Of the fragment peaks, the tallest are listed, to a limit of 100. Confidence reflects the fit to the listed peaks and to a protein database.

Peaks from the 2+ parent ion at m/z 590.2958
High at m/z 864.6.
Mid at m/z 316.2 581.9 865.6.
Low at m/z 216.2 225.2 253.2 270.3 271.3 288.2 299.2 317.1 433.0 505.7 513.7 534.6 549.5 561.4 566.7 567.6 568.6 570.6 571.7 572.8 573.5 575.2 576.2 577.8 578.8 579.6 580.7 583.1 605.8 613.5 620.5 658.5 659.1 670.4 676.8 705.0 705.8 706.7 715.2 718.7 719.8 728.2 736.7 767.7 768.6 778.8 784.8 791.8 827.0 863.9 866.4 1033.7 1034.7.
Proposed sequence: WEPSISWFK, 90%
Calculated mass: 1178.5760 Da
Precursor error: +0.8 ppm
Order not shown by the fragments: W1-E2, P3-I5, S6-F8
Identified fragments: 567.6 y4 | 864.6 y7 | 433.0 y7^2+ | 316.2 b2 | 1033.7 b8 | 288.2 a2 | 865.6 y7 13C | 1034.7 b8 13C

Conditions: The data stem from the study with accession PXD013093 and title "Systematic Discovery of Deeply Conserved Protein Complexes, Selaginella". Sample source (organism): Selaginella moellendorffii. Conditions of this sample: run type: fraction series; material: green tissue; extract: native protein extract, size exclusion chromatography; fraction: SEC fraction 20. Proteins were digested with trypsin. The instrument in this experiment was Orbitrap Fusion Lumos. Fragment masses are of low resolution, good to about 0.5 m/z.